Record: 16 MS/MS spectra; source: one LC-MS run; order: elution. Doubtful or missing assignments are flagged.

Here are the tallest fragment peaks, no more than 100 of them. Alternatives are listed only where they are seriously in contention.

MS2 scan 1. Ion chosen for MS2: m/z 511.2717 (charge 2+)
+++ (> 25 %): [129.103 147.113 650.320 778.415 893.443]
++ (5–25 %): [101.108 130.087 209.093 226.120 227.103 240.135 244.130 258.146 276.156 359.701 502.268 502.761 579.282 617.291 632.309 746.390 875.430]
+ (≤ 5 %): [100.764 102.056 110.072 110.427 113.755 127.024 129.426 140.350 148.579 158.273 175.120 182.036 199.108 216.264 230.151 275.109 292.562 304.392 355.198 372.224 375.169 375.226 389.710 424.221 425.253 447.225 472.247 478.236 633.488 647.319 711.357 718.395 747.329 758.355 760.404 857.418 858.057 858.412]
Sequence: KDKATCVEK
Match probability: 99%
Explained peaks: a1+ at 101.108, imm. E at 102.056, y1-H2O+ at 129.103, y1-NH3+ at 130.087, y1+ at 147.113, b2-H2O+ at 226.120, b2-NH3+ at 227.103, b2+ at 244.130, y2-H2O+ at 258.146, y2+ at 276.156, b3-NH3+ at 355.198, b3+ at 372.224, int. ATCV at 375.169, y3+ at 375.226, y7++ at 389.710, b4-H2O+ at 425.253, y8++ at 447.225, y4+ at 478.236, precursor-H2O++ at 502.268, precursor-NH3++ at 502.761, y5+ at 579.282, y6-H2O+ at 632.309, b6+ at 647.319, y6+ at 650.320, a7+ at 718.395, b7+ at 746.390, y7-H2O+ at 760.404, y7+ at 778.415, b8-H2O+ at 857.418, b8-NH3+ at 858.412, b8+ at 875.430, y8+ at 893.443

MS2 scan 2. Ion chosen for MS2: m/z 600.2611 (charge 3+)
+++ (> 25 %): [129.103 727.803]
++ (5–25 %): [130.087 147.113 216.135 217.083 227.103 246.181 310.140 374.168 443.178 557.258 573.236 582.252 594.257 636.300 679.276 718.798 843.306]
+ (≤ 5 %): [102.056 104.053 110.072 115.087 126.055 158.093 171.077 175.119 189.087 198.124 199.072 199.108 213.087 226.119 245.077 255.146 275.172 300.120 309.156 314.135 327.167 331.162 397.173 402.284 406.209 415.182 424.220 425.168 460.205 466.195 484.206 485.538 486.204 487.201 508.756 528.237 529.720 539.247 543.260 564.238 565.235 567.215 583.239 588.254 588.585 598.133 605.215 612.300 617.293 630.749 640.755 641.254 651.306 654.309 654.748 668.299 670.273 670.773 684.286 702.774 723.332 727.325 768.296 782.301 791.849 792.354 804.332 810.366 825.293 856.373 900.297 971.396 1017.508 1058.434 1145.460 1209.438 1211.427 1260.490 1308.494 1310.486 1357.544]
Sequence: ESKPPDSSKDEC[+119.0041]MVK
Match probability: 85%
Explained peaks: a1+ at 102.056, imm. M at 104.053, y1-H2O+ at 129.103, y1-NH3+ at 130.087, y1+ at 147.113, a2+ at 189.087, int. SK-H2O at 198.124, b2-H2O+ at 199.072, int. PD at 213.087, int. SK at 216.135, b2+ at 217.083, int. DE at 245.077, y2+ at 246.181, y4++ at 300.120, int. PPD at 310.140, b3-H2O+ at 327.167, int. SKD at 331.162, int. PPDS at 397.173, b4-H2O+ at 424.220, int. SKDE at 460.205, int. PPDSS at 484.206, y12+++ at 485.538, y7++ at 486.204, y13+++ at 528.237, y8++ at 529.720, y9++ at 573.236, precursor-H2O+++ at 594.257, int. DEC[+119.0041]M at 598.133, int. PPDSSK at 612.300, y10++ at 630.749, b6-H2O+ at 636.300, b6+ at 654.309, y11-H2O++ at 670.273, y11-H2O++ isotope at 670.773, y11++ at 679.276, b12-H2O++ at 702.774, y12-H2O++ at 718.798, b7-H2O+ at 723.332, y12++ at 727.803, b13-H2O++ at 768.296, y13++ at 791.849, y13++ isotope at 792.354, b8-H2O+ at 810.366, y6-H2O+ at 825.293, y6+ at 843.306, y7+ at 971.396, y8+ at 1058.434, y9+ at 1145.460, y10+ at 1260.490, y11+ at 1357.544

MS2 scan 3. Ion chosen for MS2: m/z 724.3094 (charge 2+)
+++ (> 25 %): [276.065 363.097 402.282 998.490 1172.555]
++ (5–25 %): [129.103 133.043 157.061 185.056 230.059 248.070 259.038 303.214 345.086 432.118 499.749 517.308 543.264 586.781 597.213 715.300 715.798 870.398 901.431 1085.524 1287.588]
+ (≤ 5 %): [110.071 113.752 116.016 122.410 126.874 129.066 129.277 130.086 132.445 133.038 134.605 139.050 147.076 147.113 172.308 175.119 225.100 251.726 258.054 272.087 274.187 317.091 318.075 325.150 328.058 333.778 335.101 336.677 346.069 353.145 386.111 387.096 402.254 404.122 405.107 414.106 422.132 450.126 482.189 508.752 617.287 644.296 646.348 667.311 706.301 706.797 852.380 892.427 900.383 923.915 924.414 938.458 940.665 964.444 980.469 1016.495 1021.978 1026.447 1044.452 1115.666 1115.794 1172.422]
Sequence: C[+57.0215]DSSPD[-18.0106]SAEDVRK
Match probability: 55%
Alternatives: C[+57.0215]DSSPDS[-18.0106]AEDVRK 30%
Explained peaks (best match): y1-H2O+ at 129.103, y1-NH3+ at 130.086, a1+ at 133.043, y1+ at 147.113, int. D[-18.0106]S-CO at 157.061, int. D[-18.0106]S at 185.056, a2+ at 248.070, b2-H2O+ at 258.054, b2+ at 276.065, y2+ at 303.214, a3+ at 335.101, b3-H2O+ at 345.086, int. PD[-18.0106]SA at 353.145, b3+ at 363.097, y3+ at 402.282, a4+ at 422.132, b4-H2O+ at 432.118, b4+ at 450.126, int. PD[-18.0106]SAE at 482.189, y9++ at 499.749, y4+ at 517.308, y10++ at 543.264, y11++ at 586.781, int. PD[-18.0106]SAED at 597.213, y12++ at 644.296, y5+ at 646.348, precursor-H2O++ at 715.300, precursor-NH3++ at 715.798, y8+ at 901.431, y9+ at 998.490, y10+ at 1085.524, y11+ at 1172.555, y12+ at 1287.588

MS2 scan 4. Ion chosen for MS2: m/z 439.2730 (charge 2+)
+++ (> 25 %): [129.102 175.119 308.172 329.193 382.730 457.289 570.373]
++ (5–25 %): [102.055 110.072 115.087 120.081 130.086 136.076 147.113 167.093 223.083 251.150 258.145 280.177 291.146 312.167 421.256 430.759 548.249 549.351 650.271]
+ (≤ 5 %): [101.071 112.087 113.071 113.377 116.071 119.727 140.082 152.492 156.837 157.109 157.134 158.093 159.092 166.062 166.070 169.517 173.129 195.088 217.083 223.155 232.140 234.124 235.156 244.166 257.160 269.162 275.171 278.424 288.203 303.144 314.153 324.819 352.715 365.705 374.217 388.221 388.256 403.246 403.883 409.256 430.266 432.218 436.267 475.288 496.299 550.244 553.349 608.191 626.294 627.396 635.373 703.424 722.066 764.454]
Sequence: LH[+57.0215]LKPGR
Match probability: 75%
Explained peaks: imm. H at 110.072, imm. R-NH3 at 112.087, y1-H2O+ at 157.109, y1-NH3+ at 158.093, y1+ at 175.119, y2+ at 232.140, a2+ at 280.177, b2+ at 308.172, y3-NH3+ at 312.167, y3+ at 329.193, y6-NH3++ at 374.217, y6++ at 382.730, b3-H2O+ at 403.246, b3+ at 421.256, precursor-H2O++ at 430.266, precursor-NH3++ at 430.759, int. H[+57.0215]LK at 436.267, y4+ at 457.289, b4+ at 549.351, y5-NH3+ at 553.349, y5+ at 570.373, b6+ at 703.424, y6+ at 764.454

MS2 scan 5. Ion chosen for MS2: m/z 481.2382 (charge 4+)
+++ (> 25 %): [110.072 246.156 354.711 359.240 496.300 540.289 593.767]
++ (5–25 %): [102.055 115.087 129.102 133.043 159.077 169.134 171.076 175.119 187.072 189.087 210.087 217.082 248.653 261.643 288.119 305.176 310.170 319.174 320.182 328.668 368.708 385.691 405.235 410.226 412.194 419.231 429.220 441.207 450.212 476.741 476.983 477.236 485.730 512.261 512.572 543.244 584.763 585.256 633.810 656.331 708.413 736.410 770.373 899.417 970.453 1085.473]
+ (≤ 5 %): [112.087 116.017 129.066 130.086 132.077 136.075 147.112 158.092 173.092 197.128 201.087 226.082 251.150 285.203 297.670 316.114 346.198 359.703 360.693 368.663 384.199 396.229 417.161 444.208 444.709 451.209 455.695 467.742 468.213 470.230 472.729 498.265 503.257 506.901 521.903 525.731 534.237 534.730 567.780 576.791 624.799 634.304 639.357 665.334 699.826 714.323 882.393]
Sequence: D[-18.0106]GTRKPVTDAENC[+57.0215]HLAR
Match probability: 55%
Alternatives: DGT[-18.0106]RKPVTDAENC[+57.0215]HLAR 30%
Explained peaks (best match): imm. E at 102.055, imm. H at 110.072, imm. R-NH3 at 112.087, imm. C(cam) at 133.043, y1-NH3+ at 158.092, int. GT at 159.077, int. PV-CO at 169.134, int. AE-CO at 173.092, y1+ at 175.119, int. DA at 187.072, int. TD-CO at 189.087, int. PV at 197.128, int. AE at 201.087, int. TD at 217.082, y2+ at 246.156, y4++ at 248.653, int. HL at 251.150, b5-H2O++ at 261.643, int. RK at 285.203, int. TDA at 288.119, b6-H2O++ at 310.170, int. DAE at 316.114, b6++ at 319.174, y5++ at 328.668, y3+ at 359.240, b7-H2O++ at 359.703, b7++ at 368.708, a4+ at 384.199, y6++ at 385.691, b8-H2O++ at 410.226, b4+ at 412.194, int. TDAE at 417.161, b8++ at 419.231, y7-H2O++ at 441.207, y7++ at 450.212, b9-H2O++ at 467.742, b9++ at 476.741, precursor-NH3++++ at 476.983, precursor-NH3++++ isotope at 477.236, y8++ at 485.730, y4+ at 496.300, b10-H2O++ at 503.257, b10++ at 512.261, b14+++ at 521.903, y9-H2O++ at 534.237, y9-NH3++ at 534.730, b5+ at 540.289, y9++ at 543.244, b11-H2O++ at 567.780, b11++ at 576.791, y10-H2O++ at 584.763, y10-NH3++ at 585.256, y10++ at 593.767, b12-H2O++ at 624.799, b12++ at 633.810, y5+ at 656.331, a7+ at 708.413, b7+ at 736.410, y6+ at 770.373, y7-NH3+ at 882.393, y7+ at 899.417, y8+ at 970.453, y9+ at 1085.473

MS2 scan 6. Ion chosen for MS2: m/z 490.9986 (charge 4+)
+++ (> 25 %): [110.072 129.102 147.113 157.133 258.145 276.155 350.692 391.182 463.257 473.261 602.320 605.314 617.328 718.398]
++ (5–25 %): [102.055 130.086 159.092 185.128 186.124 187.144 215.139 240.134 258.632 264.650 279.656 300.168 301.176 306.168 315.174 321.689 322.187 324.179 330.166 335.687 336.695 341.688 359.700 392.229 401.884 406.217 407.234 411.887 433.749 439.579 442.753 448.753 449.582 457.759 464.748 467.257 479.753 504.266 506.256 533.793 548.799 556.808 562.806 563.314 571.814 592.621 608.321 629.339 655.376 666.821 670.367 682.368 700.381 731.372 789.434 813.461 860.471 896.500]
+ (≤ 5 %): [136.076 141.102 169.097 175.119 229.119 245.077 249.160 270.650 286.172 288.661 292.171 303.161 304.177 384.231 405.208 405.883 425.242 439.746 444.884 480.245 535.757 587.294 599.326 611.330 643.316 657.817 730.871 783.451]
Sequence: GKWEKPFEMK[+57.0215]HTTER
Match probability: 35%
Explained peaks: imm. E at 102.055, imm. H at 110.072, imm. W at 159.092, b2-NH3+ at 169.097, y1+ at 175.119, b2+ at 186.124, b5-H2O++ at 306.168, b5++ at 315.174, y3+ at 405.208, y10+++ at 444.884, y7++ at 480.245, y4+ at 506.256, y8-H2O++ at 535.757, y13+++ at 592.621, b5-H2O+ at 611.330, b5+ at 629.339, y5+ at 643.316, y10-H2O++ at 657.817, y10++ at 666.821, y11++ at 730.871, y11++ isotope at 731.372

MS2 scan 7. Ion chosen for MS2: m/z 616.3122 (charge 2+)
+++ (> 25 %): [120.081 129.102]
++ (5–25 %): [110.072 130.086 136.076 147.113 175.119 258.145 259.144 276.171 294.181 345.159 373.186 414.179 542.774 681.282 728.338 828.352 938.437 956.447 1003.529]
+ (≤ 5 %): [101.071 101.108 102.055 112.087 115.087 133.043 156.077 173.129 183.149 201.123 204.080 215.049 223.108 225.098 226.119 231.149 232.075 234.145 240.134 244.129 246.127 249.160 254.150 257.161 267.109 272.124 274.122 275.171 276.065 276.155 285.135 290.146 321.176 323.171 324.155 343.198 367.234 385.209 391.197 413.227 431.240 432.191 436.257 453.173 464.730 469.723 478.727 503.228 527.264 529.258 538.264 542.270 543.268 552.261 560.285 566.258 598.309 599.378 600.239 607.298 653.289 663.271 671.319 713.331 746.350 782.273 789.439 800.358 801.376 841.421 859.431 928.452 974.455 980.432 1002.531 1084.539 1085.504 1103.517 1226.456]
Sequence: none found

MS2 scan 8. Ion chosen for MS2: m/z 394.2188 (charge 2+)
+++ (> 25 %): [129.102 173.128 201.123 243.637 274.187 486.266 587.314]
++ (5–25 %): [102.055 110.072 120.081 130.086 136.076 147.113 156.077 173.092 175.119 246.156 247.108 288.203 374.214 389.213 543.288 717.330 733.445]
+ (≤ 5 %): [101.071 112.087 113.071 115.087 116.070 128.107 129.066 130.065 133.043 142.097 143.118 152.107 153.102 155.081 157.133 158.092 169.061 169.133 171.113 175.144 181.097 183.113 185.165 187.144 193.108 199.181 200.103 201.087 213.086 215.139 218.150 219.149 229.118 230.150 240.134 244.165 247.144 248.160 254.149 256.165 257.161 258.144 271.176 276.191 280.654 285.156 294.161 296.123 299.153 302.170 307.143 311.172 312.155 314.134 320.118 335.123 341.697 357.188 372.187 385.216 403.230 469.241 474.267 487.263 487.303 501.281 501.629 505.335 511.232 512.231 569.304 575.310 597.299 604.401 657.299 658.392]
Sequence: SLTPDVR
Match probability: 95%
Explained peaks: imm. R-NH3 at 112.087, y1-NH3+ at 158.092, a2+ at 173.128, y1+ at 175.119, b2-H2O+ at 183.113, int. LT-CO at 187.144, b2+ at 201.123, int. PD at 213.086, int. LT at 215.139, y4++ at 243.637, y2-NH3+ at 257.161, y2+ at 274.187, y5-H2O++ at 285.156, y5++ at 294.161, int. TPD-H2O at 296.123, b3+ at 302.170, int. PDV at 312.155, int. TPD at 314.134, y6-H2O++ at 341.697, y3-NH3+ at 372.187, precursor-H2O++ at 385.216, y3+ at 389.213, y4-NH3+ at 469.241, y4+ at 486.266, y5-H2O+ at 569.304, y5+ at 587.314

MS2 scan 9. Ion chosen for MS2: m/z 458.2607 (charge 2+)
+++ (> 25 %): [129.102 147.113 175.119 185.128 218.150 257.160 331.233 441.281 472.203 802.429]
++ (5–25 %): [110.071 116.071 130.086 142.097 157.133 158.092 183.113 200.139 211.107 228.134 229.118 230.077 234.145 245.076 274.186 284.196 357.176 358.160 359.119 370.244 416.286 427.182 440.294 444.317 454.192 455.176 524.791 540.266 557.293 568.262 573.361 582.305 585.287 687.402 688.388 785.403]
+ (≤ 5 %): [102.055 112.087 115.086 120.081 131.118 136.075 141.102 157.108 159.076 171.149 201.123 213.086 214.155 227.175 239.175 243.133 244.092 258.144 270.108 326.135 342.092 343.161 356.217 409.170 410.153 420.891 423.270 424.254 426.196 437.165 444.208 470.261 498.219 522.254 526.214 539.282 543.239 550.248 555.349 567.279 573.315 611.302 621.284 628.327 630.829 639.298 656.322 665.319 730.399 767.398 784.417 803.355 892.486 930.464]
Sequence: LNN[+0.9840]ELLAK
Match probability: 70%
Alternatives: LN[+0.9840]NELLAK 30%
Explained peaks (best match): imm. E at 102.055, y1-H2O+ at 129.102, y1-NH3+ at 130.086, y1+ at 147.113, a2+ at 200.139, y2-NH3+ at 201.123, b2-NH3+ at 211.107, y2+ at 218.150, b2+ at 228.134, b3-NH3+ at 326.135, y3+ at 331.233, b3+ at 343.161, int. ELL at 356.217, int. N[+0.9840]EL at 358.160, int. NN[+0.9840]E at 359.119, a4+ at 444.208, y4+ at 444.317, b4-H2O+ at 454.192, b4-NH3+ at 455.176, b4+ at 472.203, y5-H2O+ at 555.349, a5+ at 557.293, b5-H2O+ at 567.279, b5-NH3+ at 568.262, y5+ at 573.361, b5+ at 585.287, y6+ at 688.388, y7-H2O+ at 784.417, y7-NH3+ at 785.403, y7+ at 802.429

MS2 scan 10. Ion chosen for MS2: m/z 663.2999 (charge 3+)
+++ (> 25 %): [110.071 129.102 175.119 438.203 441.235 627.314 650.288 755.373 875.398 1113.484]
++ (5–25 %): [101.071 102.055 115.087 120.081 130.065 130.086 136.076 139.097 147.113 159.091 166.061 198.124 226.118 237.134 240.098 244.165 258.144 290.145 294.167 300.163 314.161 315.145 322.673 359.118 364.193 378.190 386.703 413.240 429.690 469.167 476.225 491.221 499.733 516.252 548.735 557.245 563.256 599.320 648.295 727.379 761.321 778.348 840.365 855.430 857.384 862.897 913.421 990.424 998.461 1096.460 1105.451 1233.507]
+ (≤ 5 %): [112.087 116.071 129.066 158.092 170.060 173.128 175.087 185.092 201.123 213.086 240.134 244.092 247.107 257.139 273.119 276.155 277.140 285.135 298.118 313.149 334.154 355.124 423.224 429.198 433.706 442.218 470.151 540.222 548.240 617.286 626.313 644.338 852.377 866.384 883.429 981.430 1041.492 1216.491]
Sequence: RHFWQQDDPQSSWDR
Match probability: 99%
Explained peaks: imm. Q at 101.071, imm. H at 110.071, imm. R-NH3 at 112.087, imm. F at 120.081, y1-NH3+ at 158.092, imm. W at 159.091, y1+ at 175.119, int. DP-CO at 185.092, int. PQ-CO at 198.124, int. DP at 213.086, int. PQ at 226.118, int. QD at 244.092, int. HF-CO at 257.139, y2-NH3+ at 273.119, b2-H2O+ at 276.155, b2-NH3+ at 277.140, int. HF at 285.135, y2+ at 290.145, b2+ at 294.167, int. PQS at 313.149, b4++ at 314.161, int. WQ at 315.145, int. FW at 334.154, int. QDD at 359.118, b5++ at 378.190, a3+ at 413.240, b3-H2O+ at 423.224, y7-H2O++ at 429.198, y7-NH3++ at 429.690, b6-NH3++ at 433.706, y7++ at 438.203, b3+ at 441.235, b6++ at 442.218, y3+ at 476.225, b7-NH3++ at 491.221, b7++ at 499.733, b8-H2O++ at 548.240, b8-NH3++ at 548.735, b8++ at 557.245, y4+ at 563.256, a4+ at 599.320, b4+ at 627.314, y5+ at 650.288, a5+ at 727.379, b5+ at 755.373, y6-NH3+ at 761.321, y6+ at 778.348, a6+ at 855.430, y7-H2O+ at 857.384, y7+ at 875.398, b6+ at 883.429, b7-NH3+ at 981.430, y8+ at 990.424, b7+ at 998.461, b8-NH3+ at 1096.460, y9+ at 1105.451, b8+ at 1113.484, y10-NH3+ at 1216.491, y10+ at 1233.507

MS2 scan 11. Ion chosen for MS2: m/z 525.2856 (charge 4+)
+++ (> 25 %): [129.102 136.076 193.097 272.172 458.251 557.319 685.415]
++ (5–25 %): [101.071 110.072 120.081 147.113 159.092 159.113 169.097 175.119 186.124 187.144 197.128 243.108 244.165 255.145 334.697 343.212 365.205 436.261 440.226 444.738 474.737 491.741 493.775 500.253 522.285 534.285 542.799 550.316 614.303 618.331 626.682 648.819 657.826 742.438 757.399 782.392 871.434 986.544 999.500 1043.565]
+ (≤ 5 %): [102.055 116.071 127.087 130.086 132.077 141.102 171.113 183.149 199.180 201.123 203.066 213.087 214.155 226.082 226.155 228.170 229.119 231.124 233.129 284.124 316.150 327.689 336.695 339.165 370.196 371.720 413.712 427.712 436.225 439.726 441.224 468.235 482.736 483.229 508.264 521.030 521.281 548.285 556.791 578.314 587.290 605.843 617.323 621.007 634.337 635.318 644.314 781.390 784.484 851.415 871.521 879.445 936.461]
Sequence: GYK[+57.0215]HTLNQIDSVKVWPR
Match probability: 40%
Alternatives: GYKH[+57.0215]TLNQIDSVKVWPR 30%
Explained peaks (best match): imm. Q at 101.071, imm. H at 110.072, imm. Y at 136.076, imm. W at 159.092, y1+ at 175.119, a2+ at 193.097, int. ID-CO at 201.123, int. DS at 203.066, int. VK at 228.170, int. ID at 229.119, int. NQ at 243.108, y2-NH3+ at 255.145, y2+ at 272.172, int. IDS at 316.150, y5-NH3++ at 334.697, y5++ at 343.212, b6-H2O++ at 370.196, b7-NH3++ at 427.712, b7++ at 436.225, y7++ at 436.261, y3-NH3+ at 441.224, y3+ at 458.251, b8-NH3++ at 491.741, y8++ at 493.775, b8++ at 500.253, precursor-NH3++++ at 521.030, precursor-NH3++++ isotope at 521.281, b9-NH3++ at 548.285, y9++ at 550.316, b9++ at 556.791, y4+ at 557.319, int. YK[+57.0215]HT at 587.290, y15+++ at 626.682, b5+ at 644.314, b11-H2O++ at 648.819, b11++ at 657.826, y5+ at 685.415, b6+ at 757.399, y6+ at 784.484, b7+ at 871.434, y7+ at 871.521, y8+ at 986.544, b8+ at 999.500

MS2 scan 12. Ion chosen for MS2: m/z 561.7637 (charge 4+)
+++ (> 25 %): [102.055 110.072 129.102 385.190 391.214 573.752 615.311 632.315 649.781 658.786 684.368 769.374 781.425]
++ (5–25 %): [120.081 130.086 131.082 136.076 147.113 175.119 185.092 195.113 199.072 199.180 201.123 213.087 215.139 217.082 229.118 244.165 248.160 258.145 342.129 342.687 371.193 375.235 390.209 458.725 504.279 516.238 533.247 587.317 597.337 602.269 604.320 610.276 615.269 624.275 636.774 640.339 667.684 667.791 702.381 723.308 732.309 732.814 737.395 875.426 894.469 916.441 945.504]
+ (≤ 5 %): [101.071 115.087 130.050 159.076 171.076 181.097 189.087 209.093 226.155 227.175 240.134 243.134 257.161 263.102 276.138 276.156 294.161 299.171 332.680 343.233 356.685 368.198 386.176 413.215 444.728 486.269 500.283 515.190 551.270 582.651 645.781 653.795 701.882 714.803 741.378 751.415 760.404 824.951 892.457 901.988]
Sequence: NRDFVHFDDTSEPPT[-18.0106]ETVR
Match probability: 85%
Alternatives: NRDFVHFDDTSEPPTE[-18.0106]TVR 5%
Explained peaks (best match): imm. E at 102.055, imm. H at 110.072, imm. F at 120.081, int. TS-H2O at 171.076, y1+ at 175.119, int. PT[-18.0106] at 181.097, int. T[-18.0106]E-CO at 185.092, int. TS at 189.087, int. PP at 195.113, int. DT-H2O at 199.072, int. TV at 201.123, int. T[-18.0106]E at 213.087, int. DT at 217.082, y2-NH3+ at 257.161, int. DF at 263.102, y5++ at 294.161, y6++ at 342.687, y3+ at 375.235, b6++ at 385.190, b3+ at 386.176, y7++ at 391.214, b7++ at 458.725, y4-H2O+ at 486.269, y4+ at 504.279, int. HFDD at 515.190, b8++ at 516.238, b4+ at 533.247, b9++ at 573.752, y5+ at 587.317, a5+ at 604.320, b10-H2O++ at 615.269, b10++ at 624.275, b5+ at 632.315, b11-H2O++ at 658.786, b11++ at 667.791, y6+ at 684.368, b12-H2O++ at 723.308, b12++ at 732.309, b12++ isotope at 732.814, a6+ at 741.378, b6+ at 769.374, y7+ at 781.425, y8-H2O+ at 892.457, b7+ at 916.441

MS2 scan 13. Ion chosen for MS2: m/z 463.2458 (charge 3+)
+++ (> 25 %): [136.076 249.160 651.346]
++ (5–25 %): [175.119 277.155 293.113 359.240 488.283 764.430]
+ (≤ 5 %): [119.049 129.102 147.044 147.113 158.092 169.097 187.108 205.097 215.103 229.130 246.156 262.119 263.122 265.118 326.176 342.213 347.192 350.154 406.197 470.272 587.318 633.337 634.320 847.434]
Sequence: VDPTKC[+57.0215]NLLAEK
Match probability: 70%
Explained peaks: y1-H2O+ at 129.102, y1+ at 147.113, a2+ at 187.108, b2+ at 215.103, y3+ at 347.192, y10++ at 587.318, y7+ at 847.434

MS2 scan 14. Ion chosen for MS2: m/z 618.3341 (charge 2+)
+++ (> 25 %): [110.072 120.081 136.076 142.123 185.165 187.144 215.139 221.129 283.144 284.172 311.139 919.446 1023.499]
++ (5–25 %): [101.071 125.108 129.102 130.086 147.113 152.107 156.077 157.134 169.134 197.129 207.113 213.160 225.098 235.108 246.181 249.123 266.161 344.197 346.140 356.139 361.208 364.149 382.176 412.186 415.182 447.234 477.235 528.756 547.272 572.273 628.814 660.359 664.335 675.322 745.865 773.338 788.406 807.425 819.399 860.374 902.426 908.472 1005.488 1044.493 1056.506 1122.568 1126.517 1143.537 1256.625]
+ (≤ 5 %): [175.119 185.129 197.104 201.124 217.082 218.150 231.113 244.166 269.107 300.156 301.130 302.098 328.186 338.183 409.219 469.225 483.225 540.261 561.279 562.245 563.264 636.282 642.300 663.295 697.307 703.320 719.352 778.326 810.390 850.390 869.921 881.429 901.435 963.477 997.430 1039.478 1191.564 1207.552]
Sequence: LVDTFLE[+57.0215]DVK
Match probability: 40%
Explained peaks: imm. F at 120.081, y1-H2O+ at 129.102, y1-NH3+ at 130.086, y1+ at 147.113, a2+ at 185.165, b2+ at 213.160, y2+ at 246.181, b3+ at 328.186, int. DTF-H2O at 346.140, y3+ at 361.208, int. DTF at 364.149, int. LE[+57.0215]D at 415.182, int. DTFL at 477.235, y4+ at 547.272, y5+ at 660.359, y6+ at 807.425, y7+ at 908.472, y8-H2O+ at 1005.488, y8+ at 1023.499, y9+ at 1122.568

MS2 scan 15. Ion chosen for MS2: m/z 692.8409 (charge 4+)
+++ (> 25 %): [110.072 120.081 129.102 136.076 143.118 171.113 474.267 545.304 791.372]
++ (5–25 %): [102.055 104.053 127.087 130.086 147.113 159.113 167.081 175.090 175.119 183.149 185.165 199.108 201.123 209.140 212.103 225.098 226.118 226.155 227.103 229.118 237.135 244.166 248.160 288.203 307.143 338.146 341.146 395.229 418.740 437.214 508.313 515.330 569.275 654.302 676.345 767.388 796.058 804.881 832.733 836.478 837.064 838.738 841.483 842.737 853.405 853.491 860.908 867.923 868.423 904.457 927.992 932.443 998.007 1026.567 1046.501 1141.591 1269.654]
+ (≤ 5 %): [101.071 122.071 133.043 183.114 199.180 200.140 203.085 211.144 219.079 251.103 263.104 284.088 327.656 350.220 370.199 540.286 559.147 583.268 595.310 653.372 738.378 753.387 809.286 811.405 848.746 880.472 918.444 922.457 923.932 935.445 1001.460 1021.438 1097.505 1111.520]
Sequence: AMKDHAILGNIGHFDNEIDMAGLER as its M+1 isotope
Match probability: 99%
Explained peaks: imm. E at 102.055, imm. M at 104.053, imm. H at 110.072, imm. F at 120.081, a2+ at 175.090, y1+ at 175.119, b2+ at 203.085, b6++ at 327.656, int. DHAI at 437.214, y4+ at 474.267, y5+ at 545.304, b5+ at 583.268, b6+ at 654.302, y6+ at 676.345, b14++ at 753.387, b7+ at 767.388, y7+ at 791.372, b16++ at 867.923, b16++ isotope at 868.423, b8+ at 880.472, y8+ at 904.457, b17-NH3++ at 923.932, b17++ at 932.443, b19++ at 1046.501

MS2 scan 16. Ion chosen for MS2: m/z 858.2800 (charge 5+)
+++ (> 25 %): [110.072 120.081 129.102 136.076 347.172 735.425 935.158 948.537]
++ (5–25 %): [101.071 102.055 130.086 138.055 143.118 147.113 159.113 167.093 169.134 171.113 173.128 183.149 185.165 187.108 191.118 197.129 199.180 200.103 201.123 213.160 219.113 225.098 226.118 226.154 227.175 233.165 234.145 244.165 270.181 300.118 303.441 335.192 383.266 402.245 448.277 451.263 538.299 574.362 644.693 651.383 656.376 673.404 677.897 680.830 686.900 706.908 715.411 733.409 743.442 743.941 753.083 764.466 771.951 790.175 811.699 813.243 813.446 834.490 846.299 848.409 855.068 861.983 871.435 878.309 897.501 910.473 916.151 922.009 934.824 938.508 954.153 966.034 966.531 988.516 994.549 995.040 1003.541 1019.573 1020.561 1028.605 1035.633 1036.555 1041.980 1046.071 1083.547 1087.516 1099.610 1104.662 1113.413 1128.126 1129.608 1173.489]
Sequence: none found

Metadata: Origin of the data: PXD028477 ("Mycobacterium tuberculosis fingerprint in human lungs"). The study's record names Homo sapiens and Mycobacterium tuberculosis H37Rv. EBC lyophilised; 35 µg protein in 5% SDS, TCEP/chloroacetamide, S-Trap trypsin digestion; nanoLC C18 50 cm, 60 min gradient, Q Exactive HF-X DDA top12 HCD; Mascot search against human and M. tuberculosis H37Rv. Recorded for this sample: material: exhaled breath condensate; extract: total protein, trypsin digest. The sample was digested using trypsin. Which instrument? Q Exactive HF-X.